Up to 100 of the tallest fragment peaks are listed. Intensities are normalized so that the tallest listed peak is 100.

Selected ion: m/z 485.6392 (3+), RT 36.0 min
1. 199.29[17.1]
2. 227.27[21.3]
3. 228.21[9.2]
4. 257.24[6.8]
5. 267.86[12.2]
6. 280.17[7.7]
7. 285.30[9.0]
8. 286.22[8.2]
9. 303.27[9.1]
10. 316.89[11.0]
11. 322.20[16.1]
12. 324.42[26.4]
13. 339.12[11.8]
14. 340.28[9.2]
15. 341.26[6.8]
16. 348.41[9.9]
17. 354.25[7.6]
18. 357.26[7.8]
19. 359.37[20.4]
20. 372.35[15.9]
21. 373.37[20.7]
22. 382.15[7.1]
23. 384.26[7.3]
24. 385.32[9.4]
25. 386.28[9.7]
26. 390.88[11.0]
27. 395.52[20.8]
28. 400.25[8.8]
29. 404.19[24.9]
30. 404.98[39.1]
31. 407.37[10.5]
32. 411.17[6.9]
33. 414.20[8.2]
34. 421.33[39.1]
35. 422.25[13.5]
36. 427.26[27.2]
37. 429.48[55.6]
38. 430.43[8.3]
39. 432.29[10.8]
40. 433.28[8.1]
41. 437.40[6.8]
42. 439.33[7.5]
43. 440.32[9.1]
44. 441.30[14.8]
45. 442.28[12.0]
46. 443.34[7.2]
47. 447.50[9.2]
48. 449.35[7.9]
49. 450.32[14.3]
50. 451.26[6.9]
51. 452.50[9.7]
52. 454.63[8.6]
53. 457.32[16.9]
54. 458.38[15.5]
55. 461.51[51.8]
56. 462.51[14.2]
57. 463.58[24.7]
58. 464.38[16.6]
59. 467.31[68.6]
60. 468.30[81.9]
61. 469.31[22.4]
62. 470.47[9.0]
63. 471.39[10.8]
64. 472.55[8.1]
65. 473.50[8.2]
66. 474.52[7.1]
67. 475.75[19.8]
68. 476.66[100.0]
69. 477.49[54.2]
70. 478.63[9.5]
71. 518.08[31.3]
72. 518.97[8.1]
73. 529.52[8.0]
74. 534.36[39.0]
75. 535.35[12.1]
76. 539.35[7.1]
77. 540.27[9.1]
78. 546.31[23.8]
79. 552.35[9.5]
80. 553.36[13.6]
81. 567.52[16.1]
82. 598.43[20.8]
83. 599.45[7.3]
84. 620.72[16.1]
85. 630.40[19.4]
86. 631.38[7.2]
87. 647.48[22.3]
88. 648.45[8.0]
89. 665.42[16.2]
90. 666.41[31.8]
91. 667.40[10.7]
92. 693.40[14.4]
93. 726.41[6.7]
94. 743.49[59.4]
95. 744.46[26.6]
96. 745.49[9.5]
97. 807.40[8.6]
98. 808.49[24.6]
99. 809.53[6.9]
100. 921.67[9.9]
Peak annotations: 322.20 [y2]; 348.41 [b6^2+]; 404.98 [b7^2+]; 421.33 [y3]; 422.25 [y3 isotope]; 429.48 [y7^2+]; 461.51 [b8^2+]; 518.08 [b9^2+]; 534.36 [y4]; 535.35 [y4 isotope]; 567.52 [b10^2+]; 598.43 [b5]; 599.45 [b5 isotope]; 630.40 [y5-NH3]; 631.38 [y5-NH3 isotope]; 647.48 [y5]; 648.45 [y5 isotope]; 808.49 [b7]; 809.53 [b7 isotope]; 921.67 [b8]
ID: IKQEVPIIIVFR
Certainty: confident
Runners-up: -
Modifications: none | Molecular formula: C70H119N17O16 | Calculated monoisotopic mass: 1453.9021 Da | Error: -4.3 ppm | Intensity explained: 26% | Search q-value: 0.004 | Protein match: DNA-directed RNA polymerase II subunit RPB2 (POLR2B, P30876) | Cleavage: one end was not made by the enzyme

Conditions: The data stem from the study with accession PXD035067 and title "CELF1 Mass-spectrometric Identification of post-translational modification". The sample was taken from Homo sapiens. Conditions of this sample: strain: MCF-10A; material: cells, GFP-CELF1 immunoprecipitate gel band; genotype: overexpression of GFP-tagged wild-type CELF1; extract: trypsin digest. Protein digestion was performed with trypsin. The spectra come from Orbitrap Fusion Lumos, and fragmentation was by CID. Fragments were measured at unit resolution, so match them within 0.5 m/z.